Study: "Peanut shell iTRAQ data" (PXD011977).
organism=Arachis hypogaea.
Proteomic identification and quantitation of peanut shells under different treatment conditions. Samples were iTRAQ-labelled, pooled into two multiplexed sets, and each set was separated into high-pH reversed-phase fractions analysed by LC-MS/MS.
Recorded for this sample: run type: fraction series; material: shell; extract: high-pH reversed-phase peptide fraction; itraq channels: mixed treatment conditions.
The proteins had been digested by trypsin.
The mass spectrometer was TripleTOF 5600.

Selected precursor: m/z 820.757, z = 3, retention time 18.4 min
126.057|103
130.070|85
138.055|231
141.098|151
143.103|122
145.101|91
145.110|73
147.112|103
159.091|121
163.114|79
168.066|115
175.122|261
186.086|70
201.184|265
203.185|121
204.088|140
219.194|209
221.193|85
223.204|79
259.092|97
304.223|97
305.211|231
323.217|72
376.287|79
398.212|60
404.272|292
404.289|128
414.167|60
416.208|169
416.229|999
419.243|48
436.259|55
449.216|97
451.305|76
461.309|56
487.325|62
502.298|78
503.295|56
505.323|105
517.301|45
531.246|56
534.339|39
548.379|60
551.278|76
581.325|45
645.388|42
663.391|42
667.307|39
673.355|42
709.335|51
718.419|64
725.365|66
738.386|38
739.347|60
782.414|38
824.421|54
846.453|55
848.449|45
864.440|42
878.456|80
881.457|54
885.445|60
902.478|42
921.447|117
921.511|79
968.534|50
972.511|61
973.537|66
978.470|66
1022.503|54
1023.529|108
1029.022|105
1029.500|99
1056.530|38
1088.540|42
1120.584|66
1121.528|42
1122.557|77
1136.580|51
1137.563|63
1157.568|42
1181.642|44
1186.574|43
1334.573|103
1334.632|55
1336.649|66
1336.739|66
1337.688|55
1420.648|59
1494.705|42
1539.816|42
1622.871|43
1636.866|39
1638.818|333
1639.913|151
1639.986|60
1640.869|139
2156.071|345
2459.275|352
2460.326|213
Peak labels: 175.122 [y1 +R], 416.229 [y4 +PSG], 531.246 [y5 +D], 881.457 [y8 +PPR], 1539.816 [y15], 885.445 [y17^2 +TE], 978.470 [y18^2 +W], 1029.022 [y19^2 +T], 505.323 [b2 +(+304.21)-VT], 921.511 [b5 +WTE], 1122.557 [b7 +NS], 398.212 [y4-H2O], 864.440 [y8-NH3], 921.447 [y9-NH3], 1022.503 [y10-NH3], 1120.584 [y11-H2O], 487.325 [b2-H2O], 376.287 [a1], 159.091 [imm(W)], 305.211 [intact tag]
Ranking:
1) (+304.21)-VTWTENSVTVTGPPRDPSGR 90%
Formula: C99[13C]7H170N31[15N]O35
Organism: Arachis hypogaea
Neutral mass: 2459.249 Da
Stretches of unproven order: T4-E5, N6-S7, V8-G12, P13-R15, P17-G19